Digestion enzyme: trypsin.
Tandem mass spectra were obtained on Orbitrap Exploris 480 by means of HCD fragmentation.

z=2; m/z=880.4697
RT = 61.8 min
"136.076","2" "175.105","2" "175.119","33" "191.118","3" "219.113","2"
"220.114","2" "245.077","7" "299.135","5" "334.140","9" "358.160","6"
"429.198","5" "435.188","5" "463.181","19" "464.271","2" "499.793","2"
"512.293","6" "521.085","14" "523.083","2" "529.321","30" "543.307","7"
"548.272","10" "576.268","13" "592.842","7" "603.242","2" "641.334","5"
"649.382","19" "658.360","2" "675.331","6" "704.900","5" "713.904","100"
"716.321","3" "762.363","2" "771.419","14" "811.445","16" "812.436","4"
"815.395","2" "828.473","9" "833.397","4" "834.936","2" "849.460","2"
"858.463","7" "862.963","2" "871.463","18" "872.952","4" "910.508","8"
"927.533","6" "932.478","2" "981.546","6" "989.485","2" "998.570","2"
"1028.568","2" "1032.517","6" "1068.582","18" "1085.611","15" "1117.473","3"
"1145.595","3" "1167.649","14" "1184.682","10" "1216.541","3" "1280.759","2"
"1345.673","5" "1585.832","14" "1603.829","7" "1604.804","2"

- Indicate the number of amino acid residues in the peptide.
  16 residues in total.

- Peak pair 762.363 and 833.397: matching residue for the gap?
  gap=71.034; residue=alanine (A); residue mass=71.037

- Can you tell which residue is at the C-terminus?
  That is arginine (R).

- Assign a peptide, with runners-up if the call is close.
  FADEIVSAVGIEPTRR
Reliability: 99%
Also possible: n/a

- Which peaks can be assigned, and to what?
  175.119 → y1
191.118 → a2
219.113 → b2
245.077 → int. DE
334.140 → b3
358.160 → int. DEI
429.198 → int. ADEI
435.188 → a4
463.181 → b4
464.271 → y8(2+)
499.793 → y9(2+)
512.293 → y4-NH3
529.321 → y4
543.307 → y10(2+)
548.272 → a5
576.268 → b5
592.842 → y11(2+)
641.334 → y5-NH3
649.382 → y12(2+)
658.360 → y5
675.331 → b6
704.900 → y13-H2O(2+)
713.904 → y13(2+)
762.363 → b7
771.419 → y14(2+)
811.445 → y7-NH3
815.395 → b8-H2O
828.473 → y7
833.397 → b8
871.463 → p-H2O(2+)
910.508 → y8-NH3
927.533 → y8
932.478 → b9
981.546 → y9-NH3
989.485 → b10
998.570 → y9
1068.582 → y10-NH3
1085.611 → y10
1167.649 → y11-NH3
1184.682 → y11
1585.832 → b15